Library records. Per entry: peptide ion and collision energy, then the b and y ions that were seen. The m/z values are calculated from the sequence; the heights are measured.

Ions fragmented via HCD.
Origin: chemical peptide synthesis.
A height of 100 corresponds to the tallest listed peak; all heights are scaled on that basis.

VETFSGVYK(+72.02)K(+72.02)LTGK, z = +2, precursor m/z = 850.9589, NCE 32
BEGIN PEAKS
147.113,13.5 <y1>
204.134,40.7 <y2>
229.118,100.0 <b2>
305.182,52.3 <y3>
330.166,53.4 <b3>
418.266,32.7 <y4>
477.234,2.5 <b4>
491.284,5.9 <y7^2+>
540.819,1.4 <y8^2+>
564.266,2.2 <b5>
569.329,0.6 <y9^2+>
612.845,1.6 <y10^2+>
618.382,42.0 <y5>
621.288,6.8 <b6>
642.330,0.2 <b10^2+>
686.380,2.1 <y11^2+>
736.903,1.1 <y12^2+>
818.498,31.0 <y6>
883.420,2.1 <b8>
981.562,68.7 <y7>
1080.630,14.2 <y8>
1137.651,48.8 <y9>
1224.683,63.9 <y10>
1371.752,18.5 <y11>
1396.736,0.3 <b11>
1472.800,14.2 <y12>
1497.784,0.2 <b12>
1601.842,0.7 <y13>
END PEAKS

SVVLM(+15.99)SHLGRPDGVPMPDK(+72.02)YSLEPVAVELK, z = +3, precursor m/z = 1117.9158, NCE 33
BEGIN PEAKS
147.113,32.3 <y1>
187.108,74.9 <b2>
260.197,49.4 <y2>
286.176,68.3 <b3>
389.239,34.1 <y3>
399.260,18.2 <b4>
488.308,26.6 <y4>
546.296,4.2 <b5>
548.800,5.6 <b10^2+>
559.345,37.0 <y5>
597.327,6.9 <b11^2+>
654.840,7.4 <b12^2+>
658.413,3.0 <y6>
683.351,18.3 <b13^2+>
732.885,31.1 <b14^2+>
755.466,100.0 <y7>
770.387,9.4 <b7>
781.411,10.0 <b15^2+>
781.919,8.0 <y13^2+>
830.446,16.3 <y14^2+>
846.932,18.2 <b16^2+>
883.471,15.3 <b8>
884.509,23.7 <y8>
895.458,2.8 <b17^2+>
940.492,4.2 <b9>
944.492,8.0 <y16^2+>
952.971,12.6 <b18^2+>
997.593,16.4 <y9>
1053.030,13.4 <b19^2+>
1084.625,47.9 <y10>
1096.593,16.5 <b10>
1178.077,4.7 <b21^2+>
1234.619,4.6 <b22^2+>
1235.138,13.2 <y22^2+>
1247.688,28.9 <y11>
1291.680,3.4 <y23^2+>
1299.141,15.4 <b23^2+>
1308.673,14.7 <b12>
1365.694,8.5 <b13>
1403.726,5.6 <y25^2+>
1432.720,3.0 <b26^2+>
1447.804,13.0 <y12>
1464.763,29.4 <b14>
1562.831,6.4 <y13>
1659.884,19.6 <y14>
1692.856,10.2 <b16>
1887.977,6.3 <y16>
1904.936,2.8 <b18>
END PEAKS

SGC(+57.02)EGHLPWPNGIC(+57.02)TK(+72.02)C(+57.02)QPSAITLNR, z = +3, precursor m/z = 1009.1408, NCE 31
BEGIN PEAKS
145.061,1.5 <b2>
175.119,9.4 <y1>
289.162,9.7 <y2>
402.246,8.1 <y3>
436.253,8.3 <y8^2+>
491.155,0.8 <b5>
500.283,0.5 <y9^2+>
503.294,33.4 <y4>
616.378,15.6 <y5>
646.777,0.8 <b12^2+>
687.415,7.6 <y6>
741.298,1.6 <b7>
774.447,6.7 <y7>
871.500,100.0 <y8>
933.917,0.8 <b16^2+>
999.558,15.4 <y9>
1001.496,0.9 <y17^2+>
1013.932,1.6 <b17^2+>
1094.536,2.5 <y18^2+>
1121.483,1.5 <b10>
1143.062,0.3 <y19^2+>
1199.604,4.7 <y20^2+>
1292.548,4.9 <b12>
1405.632,1.1 <b13>
END PEAKS